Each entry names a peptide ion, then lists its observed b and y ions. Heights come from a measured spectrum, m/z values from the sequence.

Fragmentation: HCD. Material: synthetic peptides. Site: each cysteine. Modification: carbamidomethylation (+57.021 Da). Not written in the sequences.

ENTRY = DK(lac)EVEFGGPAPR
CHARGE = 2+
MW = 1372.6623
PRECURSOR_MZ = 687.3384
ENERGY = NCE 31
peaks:
175.1190  31 <y1+>
272.1717  30 <y2+>
316.1503  89 <b2+>
351.1901  1 <y7++>
440.2616  17 <y4+>
445.1929  100 <b3+>
497.2831  21 <y5+>
529.7669  2 <y10++>
544.2613  22 <b4+>
554.3045  60 <y6+>
600.2826  5 <b11++>
673.3039  6 <b5+>
701.3729  65 <y7+>
820.3723  3 <b6+>
830.4155  90 <y8+>
877.3938  1 <b7+>
929.4839  71 <y9+>
934.4153  1 <b8+>
1058.5265  94 <y10+>
END

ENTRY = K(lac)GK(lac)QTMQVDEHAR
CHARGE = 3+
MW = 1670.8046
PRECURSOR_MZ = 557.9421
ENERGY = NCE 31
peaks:
175.1190  100 <y1+>
192.1111  1 <y3++>
246.1561  3 <y2+>
258.1448  6 <b2+>
293.6634  2 <b4++>
314.1459  8 <y5++>
363.6801  1 <y6++>
383.2150  14 <y3+>
458.2609  7 <b3+>
493.2296  1 <y8++>
512.2576  15 <y4+>
523.2710  3 <b8++>
586.3195  6 <b4+>
607.7828  7 <y10++>
627.2845  22 <y5+>
726.3529  25 <y6+>
985.4520  7 <y8+>
END

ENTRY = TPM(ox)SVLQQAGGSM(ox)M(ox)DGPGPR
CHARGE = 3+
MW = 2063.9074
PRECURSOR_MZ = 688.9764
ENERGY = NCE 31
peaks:
165.1002  2 <y3++>
175.1190  100 <y1+>
199.1077  7 <b2+>
272.1717  22 <y2+>
373.1685  12 <y7++>
426.2459  30 <y4+>
433.1751  18 <b4+>
446.6862  6 <y8++>
483.2674  37 <y5+>
490.2022  33 <y9++>
532.2436  17 <b5+>
547.2237  9 <y11++>
598.2944  33 <y6+>
645.3276  97 <b6+>
745.3298  31 <y7+>
773.3862  17 <b7+>
892.3652  5 <y8+>
901.4448  19 <b8+>
933.9108  4 <y18++>
972.4819  9 <b9+>
1029.5034  1 <b10+>
1093.4401  46 <y11+>
1164.4772  11 <y12+>
END

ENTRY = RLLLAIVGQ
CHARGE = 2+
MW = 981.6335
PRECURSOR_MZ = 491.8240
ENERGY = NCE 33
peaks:
147.0764  46 <y1+>
204.0979  78 <y2+>
303.1663  10 <y3+>
496.3606  6 <b4+>
567.3977  63 <b5+>
680.4818  100 <b6+>
779.5502  49 <b7+>
836.5717  30 <b8+>
END

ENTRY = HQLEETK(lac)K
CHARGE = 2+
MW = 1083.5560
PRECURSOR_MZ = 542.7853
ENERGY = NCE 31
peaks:
147.1128  51 <y1+>
266.1248  100 <b2+>
289.1632  2 <y4++>
347.2289  30 <y2+>
379.2088  14 <b3+>
448.2766  16 <y3+>
469.7325  3 <b7++>
474.2558  1 <y7++>
508.2514  16 <b4+>
577.3192  17 <y4+>
637.2940  15 <b5+>
706.3618  31 <y5+>
738.3417  19 <b6+>
819.4458  85 <y6+>
938.4578  7 <b7+>
947.5044  41 <y7+>
END

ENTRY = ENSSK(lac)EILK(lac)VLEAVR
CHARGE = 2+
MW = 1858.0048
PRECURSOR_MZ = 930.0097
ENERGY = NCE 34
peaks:
175.1190  100 <y1+>
244.0928  25 <b2+>
345.2245  24 <y3+>
474.2671  28 <y4+>
587.3511  31 <y5+>
686.4196  42 <y6+>
886.5356  61 <y7+>
999.6197  70 <y8+>
1112.7037  71 <y9+>
1241.7463  55 <y10+>
1441.8624  17 <y11+>
1528.8945  21 <y12+>
END

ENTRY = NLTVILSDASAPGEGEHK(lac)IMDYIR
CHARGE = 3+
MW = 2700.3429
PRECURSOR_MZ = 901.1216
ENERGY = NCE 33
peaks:
175.1190  29 <y1+>
228.1343  39 <b2+>
288.2030  99 <y2+>
329.1819  20 <b3+>
428.2504  16 <b4+>
451.2664  26 <y3+>
541.3344  9 <b5+>
566.2933  7 <y4+>
574.3000  3 <y8++>
654.4185  2 <b6+>
667.3321  5 <y10++>
697.3338  20 <y5+>
731.8534  3 <y11++>
760.3641  5 <y12++>
808.8905  100 <y13++>
810.4178  21 <y6+>
844.4091  18 <y14++>
887.9250  11 <y15++>
923.4436  11 <y16++>
980.9571  7 <y17++>
1010.5339  14 <y7+>
1024.4731  18 <y18++>
1081.0151  17 <y19++>
1137.5571  8 <y20++>
1147.5929  18 <y8+>
1187.0914  2 <y21++>
1237.6152  4 <y22++>
1276.6354  5 <y9+>
1333.6569  14 <y10+>
1462.6995  4 <y11+>
1519.7209  9 <y12+>
1616.7737  63 <y13+>
1687.8108  6 <y14+>
1774.8429  5 <y15+>
END

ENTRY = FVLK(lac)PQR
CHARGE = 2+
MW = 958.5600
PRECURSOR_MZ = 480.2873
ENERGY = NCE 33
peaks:
175.1190  12 <y1+>
247.1441  20 <b2+>
300.6768  3 <y4++>
303.1775  1 <y2+>
357.2189  4 <y5++>
360.2282  2 <b3+>
400.2303  59 <y3+>
600.3464  30 <y4+>
713.4304  100 <y5+>
812.4988  10 <y6+>
END